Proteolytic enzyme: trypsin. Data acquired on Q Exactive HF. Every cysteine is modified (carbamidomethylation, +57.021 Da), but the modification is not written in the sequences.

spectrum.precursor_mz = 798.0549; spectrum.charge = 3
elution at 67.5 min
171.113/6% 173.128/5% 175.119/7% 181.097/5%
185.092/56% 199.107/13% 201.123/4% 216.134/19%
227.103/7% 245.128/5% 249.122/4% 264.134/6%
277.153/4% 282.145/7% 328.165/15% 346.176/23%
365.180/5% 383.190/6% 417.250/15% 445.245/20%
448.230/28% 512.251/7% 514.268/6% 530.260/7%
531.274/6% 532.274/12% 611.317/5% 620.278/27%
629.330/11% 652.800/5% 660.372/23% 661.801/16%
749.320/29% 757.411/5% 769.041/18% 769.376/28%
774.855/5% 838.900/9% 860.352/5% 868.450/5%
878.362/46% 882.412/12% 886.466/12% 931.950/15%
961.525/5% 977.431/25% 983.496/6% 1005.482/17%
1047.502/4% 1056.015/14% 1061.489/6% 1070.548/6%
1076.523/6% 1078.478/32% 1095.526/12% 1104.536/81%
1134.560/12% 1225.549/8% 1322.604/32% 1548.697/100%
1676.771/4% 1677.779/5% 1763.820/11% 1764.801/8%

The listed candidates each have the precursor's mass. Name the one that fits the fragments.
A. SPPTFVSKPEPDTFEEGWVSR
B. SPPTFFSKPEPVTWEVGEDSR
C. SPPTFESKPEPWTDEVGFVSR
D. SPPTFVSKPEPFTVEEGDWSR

Candidate D, SPPTFVSKPEPFTVEEGDWSR. The counts of b and y ions that match are 20 for A, 11 for B, 9 for C and 25 for D.

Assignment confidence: 99%
Labelled peaks: 1548.697 [y13] | 1104.536 [y19^2+] | 185.092 [b2] | 878.362 [y7] | 1078.478 [y9] | 1322.604 [y11] | 749.320 [y6] | 769.376 [y20^3+ M+1] | 448.230 [y3] | 620.278 [y5] | 977.431 [y8] | 346.176 [int(PTF)] | 660.372 [int(PTFVSK)] | 445.245 [int(PTFV)] | 216.134 [int(SK)] | 769.041 [y20^3+] | 1005.482 [y17^2+] | 661.801 [y11^2+] | 328.165 [int(PTF-H2O)] | 931.950 [y16^2+] | 1056.015 [y18^2+] | 199.107 [int(PT)] | 532.274 [int(PTFVS)] | 1095.526 [y19-H2O^2+] | 882.412 [y15^2+] | 629.330 [b6] | 1763.820 [y15] | 838.900 [y14^2+] | 1225.549 [y10] | 282.145 [b3] | 175.119 [y1] | 530.260 [b5] | 227.103 [int(PE)] | 512.251 [b5-H2O] | 171.113 [int(PT-CO)] | 383.190 [b4] | 264.134 [b3-H2O] | 1070.548 [b10] | 774.855 [y13^2+] | 181.097 [int(PT-H2O)] | 365.180 [b4-H2O] | 245.128 [int(PF)] | 652.800 [y11-H2O^2+] | 860.352 [y7-H2O] | 173.128 [int(TV-CO)] | 611.317 [b6-H2O] | 201.123 [int(TV)] | 249.122 [int(TF)] | 1047.502 [y18-NH3^2+]